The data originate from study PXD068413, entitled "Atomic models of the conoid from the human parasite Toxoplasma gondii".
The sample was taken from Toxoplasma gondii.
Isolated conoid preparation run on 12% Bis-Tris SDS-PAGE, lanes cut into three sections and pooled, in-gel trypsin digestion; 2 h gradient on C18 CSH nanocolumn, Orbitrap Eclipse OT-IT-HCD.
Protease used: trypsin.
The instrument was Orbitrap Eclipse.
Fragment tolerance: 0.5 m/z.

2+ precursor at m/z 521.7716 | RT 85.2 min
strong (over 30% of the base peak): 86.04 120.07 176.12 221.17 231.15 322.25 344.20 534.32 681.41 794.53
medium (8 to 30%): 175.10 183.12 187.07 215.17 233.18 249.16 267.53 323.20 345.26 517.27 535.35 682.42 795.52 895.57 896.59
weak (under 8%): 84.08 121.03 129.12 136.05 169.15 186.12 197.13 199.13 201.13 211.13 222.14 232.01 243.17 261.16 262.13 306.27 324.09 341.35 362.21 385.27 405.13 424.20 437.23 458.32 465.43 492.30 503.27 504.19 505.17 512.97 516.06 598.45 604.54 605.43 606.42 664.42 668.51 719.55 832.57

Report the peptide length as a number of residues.
Number of residues: 8.

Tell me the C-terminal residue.
The residue is arginine (R).

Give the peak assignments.
175.10,y(1) +R
322.25,y(2) +F
437.23,y(3) +D
534.32,y(4) +P
681.41,y(5) +F
341.35,y(5)(2+)
794.53,y(6) +L
895.57,y(7) +T
249.16,b(2) +FT
362.21,b(3) +L
606.42,b(5) +FP
517.27,y(4)-NH3
664.42,y(5)-NH3
231.15,b(2)-H2O
344.20,b(3)-H2O
221.17,a(2)
512.97,prec-H2O(2+)
86.04,imm(L/I)
535.35,y(4) M+1
682.42,y(5) M+1
795.52,y(6) M+1

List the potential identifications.
FTLFPDFR
Confidence in the match: high
Alternative assignments: none

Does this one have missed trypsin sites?
Missed cleavages: none.

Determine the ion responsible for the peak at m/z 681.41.
The signal at m/z 681.41 is annotated y(5): the last 5 residues (FPDFR), charge 1+.

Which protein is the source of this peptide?
Dipeptidyl peptidase 1 (CPC2, A0A125YLA1), residues 119 to 126.